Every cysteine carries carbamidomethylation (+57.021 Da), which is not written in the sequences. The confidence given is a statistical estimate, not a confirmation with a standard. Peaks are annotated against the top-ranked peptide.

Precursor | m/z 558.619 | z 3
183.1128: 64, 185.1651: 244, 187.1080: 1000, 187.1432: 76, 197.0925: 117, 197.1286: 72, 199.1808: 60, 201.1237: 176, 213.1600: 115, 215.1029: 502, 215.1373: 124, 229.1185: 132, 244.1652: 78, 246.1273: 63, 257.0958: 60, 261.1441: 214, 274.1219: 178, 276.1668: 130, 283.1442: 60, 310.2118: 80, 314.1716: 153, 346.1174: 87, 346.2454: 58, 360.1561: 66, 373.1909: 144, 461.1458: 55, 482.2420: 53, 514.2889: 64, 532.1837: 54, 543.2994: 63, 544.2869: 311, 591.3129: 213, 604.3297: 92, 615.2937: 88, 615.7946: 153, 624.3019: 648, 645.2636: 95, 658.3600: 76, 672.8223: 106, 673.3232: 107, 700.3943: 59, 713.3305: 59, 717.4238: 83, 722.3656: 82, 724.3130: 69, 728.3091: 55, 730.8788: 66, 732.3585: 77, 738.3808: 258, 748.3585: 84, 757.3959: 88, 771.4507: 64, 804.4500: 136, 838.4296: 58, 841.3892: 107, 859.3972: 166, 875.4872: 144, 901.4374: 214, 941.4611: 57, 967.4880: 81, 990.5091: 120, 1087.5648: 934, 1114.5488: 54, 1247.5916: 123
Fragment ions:
346.2454 y3+
604.3297 y5+
717.4238 y6+
804.4500 y7+
875.4872 y8+
990.5091 y9+
1087.5648 y10+
544.2869 y10++
1247.5916 y11+
624.3019 y11++
215.1029 b2+
314.1716 b3+
700.3943 y6-NH3+
615.2937 y11-H2O++
615.7946 y11-NH3++
197.0925 b2-H2O+
187.1080 a2+
183.1128 int(SL-H2O)
185.1651 int(VI-CO)
201.1237 int(SL)
213.1600 int(VI)
246.1273 int(IC-CO)
274.1219 int(IC)
373.1909 int(VIC)
Rank 1: DVVICPDASLE(+14.02)DAKK 0.80; else DVVICPDASLED(+14.02)AKK 0.10
Positional isomers that this scan does not fully resolve.
Organism: Homo sapiens

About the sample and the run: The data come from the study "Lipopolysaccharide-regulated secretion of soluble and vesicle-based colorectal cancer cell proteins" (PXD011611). Sample origin: Homo sapiens. Experimental condition: health: colorectal cancer. Cleaved with trypsin. Measured on Q Exactive (HCD).